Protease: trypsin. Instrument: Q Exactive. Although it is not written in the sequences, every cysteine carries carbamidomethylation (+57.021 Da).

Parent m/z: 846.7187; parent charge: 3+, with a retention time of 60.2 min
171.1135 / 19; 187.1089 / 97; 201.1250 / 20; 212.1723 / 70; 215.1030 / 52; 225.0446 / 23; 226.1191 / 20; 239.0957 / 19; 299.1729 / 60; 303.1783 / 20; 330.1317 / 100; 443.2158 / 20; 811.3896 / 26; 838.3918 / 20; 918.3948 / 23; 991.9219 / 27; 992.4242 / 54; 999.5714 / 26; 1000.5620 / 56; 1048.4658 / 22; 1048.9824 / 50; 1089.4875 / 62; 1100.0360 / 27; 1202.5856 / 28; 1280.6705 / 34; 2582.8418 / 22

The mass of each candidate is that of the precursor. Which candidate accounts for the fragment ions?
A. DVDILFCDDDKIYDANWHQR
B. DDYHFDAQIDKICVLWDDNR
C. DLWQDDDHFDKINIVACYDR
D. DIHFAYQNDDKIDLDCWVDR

A fits best.

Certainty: very high
Assigned peaks: 187.1089 a2, 215.1030 b2, 303.1783 y2, 330.1317 b3, 443.2158 b4, 811.3896 y6, 838.3918 y13++, 918.3948 y14++, 991.9219 y15++, 992.4242 y15++ 13C, 1048.4658 y16++, 1089.4875 y8, 1202.5856 y9